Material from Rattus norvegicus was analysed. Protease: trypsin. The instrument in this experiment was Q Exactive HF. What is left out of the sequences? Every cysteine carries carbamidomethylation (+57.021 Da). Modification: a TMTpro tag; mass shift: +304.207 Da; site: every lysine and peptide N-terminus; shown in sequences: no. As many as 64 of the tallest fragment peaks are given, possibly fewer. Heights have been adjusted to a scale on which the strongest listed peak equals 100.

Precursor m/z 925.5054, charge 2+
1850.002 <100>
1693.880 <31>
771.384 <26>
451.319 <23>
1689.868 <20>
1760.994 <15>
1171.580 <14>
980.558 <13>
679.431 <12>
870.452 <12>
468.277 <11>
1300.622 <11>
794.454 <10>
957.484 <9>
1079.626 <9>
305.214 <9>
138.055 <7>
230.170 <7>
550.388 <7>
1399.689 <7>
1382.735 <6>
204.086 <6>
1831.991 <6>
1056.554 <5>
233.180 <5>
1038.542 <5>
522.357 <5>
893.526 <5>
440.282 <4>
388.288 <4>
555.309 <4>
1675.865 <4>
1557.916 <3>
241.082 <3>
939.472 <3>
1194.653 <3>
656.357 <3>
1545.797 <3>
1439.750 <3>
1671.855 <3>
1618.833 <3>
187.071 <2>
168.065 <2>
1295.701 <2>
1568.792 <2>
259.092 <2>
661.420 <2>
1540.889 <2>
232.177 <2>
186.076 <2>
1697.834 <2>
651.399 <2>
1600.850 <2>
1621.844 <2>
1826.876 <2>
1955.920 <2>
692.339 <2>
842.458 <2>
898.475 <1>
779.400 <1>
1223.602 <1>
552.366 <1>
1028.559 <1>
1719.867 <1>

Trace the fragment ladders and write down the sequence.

Precursor (2+) at m/z 925.5054: neutral mass 1848.996 Da.

y ions read from the C-terminal end; the starting point is water plus a proton (19.018):
y1 451.319: +432.301 = K(+304.21)
y2 550.388: +99.069 = V
y3 679.431: +129.043 = E
y4 794.454: +115.023 = D
y5 893.526: +99.072 = V
y6 980.558: +87.032 = S
y7 1079.626: +99.068 = V
y8 1194.653: +115.027 = D
y9 1295.701: +101.048 = T
y10 1382.735: +87.034 = S
Last y ion to whole peptide (MH+): 467.27 = Y with the terminal +304.21

Series: b; read from: N-terminus; start: a proton (1.007):
b1 468.277: +467.270 = Y with the terminal +304.21
b2 555.309: +87.032 = S
b3 656.357: +101.048 = T
b4 771.384: +115.027 = D
b5 870.452: +99.068 = V
b6 957.484: +87.032 = S
b7 1056.554: +99.070 = V
b8 1171.580: +115.026 = D
b9 1300.622: +129.042 = E
b10 1399.689: +99.067 = V
From the last b ion up to MH+ less water: 432.30 = K(+304.21)

With a calculated mass of 1848.997 Da, YSTDVSVDEVK is the matched peptide.

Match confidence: 99%
Matched peaks: 305.21 whole tag | 440.28 a(1) | 451.32 y(1) | 468.28 b(1) | 550.39 y(2) | 555.31 b(2) | 656.36 b(3) | 661.42 y(3)-H2O | 679.43 y(3) | 771.38 b(4) | 794.45 y(4) | 842.46 a(5) | 870.45 b(5) | 893.53 y(5) | 939.47 b(6)-H2O | 957.48 b(6) | 980.56 y(6) | 1028.56 a(7) | 1038.54 b(7)-H2O | 1056.55 b(7) | 1079.63 y(7) | 1171.58 b(8) | 1194.65 y(8) | 1295.70 y(9) | 1300.62 b(9) | 1382.74 y(10) | 1399.69 b(10) | 1850.00 precursor